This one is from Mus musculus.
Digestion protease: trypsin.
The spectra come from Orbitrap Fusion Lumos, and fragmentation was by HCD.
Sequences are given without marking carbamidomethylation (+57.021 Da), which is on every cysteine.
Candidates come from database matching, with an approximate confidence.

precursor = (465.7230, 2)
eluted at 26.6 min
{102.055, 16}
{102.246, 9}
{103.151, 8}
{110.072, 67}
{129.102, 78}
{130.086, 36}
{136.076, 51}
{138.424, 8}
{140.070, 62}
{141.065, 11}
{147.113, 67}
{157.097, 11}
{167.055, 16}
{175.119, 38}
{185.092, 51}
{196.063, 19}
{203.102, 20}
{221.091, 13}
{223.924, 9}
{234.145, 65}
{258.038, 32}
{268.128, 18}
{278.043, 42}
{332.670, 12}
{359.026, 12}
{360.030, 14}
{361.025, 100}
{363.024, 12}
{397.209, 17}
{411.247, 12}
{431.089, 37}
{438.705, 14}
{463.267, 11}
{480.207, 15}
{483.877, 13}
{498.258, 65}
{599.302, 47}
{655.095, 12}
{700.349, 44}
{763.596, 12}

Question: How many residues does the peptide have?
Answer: Residue count: 8.

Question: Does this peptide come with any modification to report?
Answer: No modifications to list.

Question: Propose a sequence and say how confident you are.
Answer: ETTTTYSK
Reliability: high, 99%
Other candidates: none

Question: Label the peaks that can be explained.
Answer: 102.055 = a1 | 129.102 = y1-H2O | 130.086 = y1-NH3 | 136.076 = Y immonium | 147.113 = y1 | 203.102 = a2 | 234.145 = y2 | 397.209 = y3 | 498.258 = y4 | 599.302 = y5 | 700.349 = y6

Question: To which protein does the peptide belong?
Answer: Lamina-associated polypeptide 2, isoforms alpha/zeta (Tmpo, Q61033), residues 314 to 321.

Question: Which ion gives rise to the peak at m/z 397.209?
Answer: You are looking at y3 at m/z 397.209, which corresponds to the last 3 residues (YSK), charge 1+.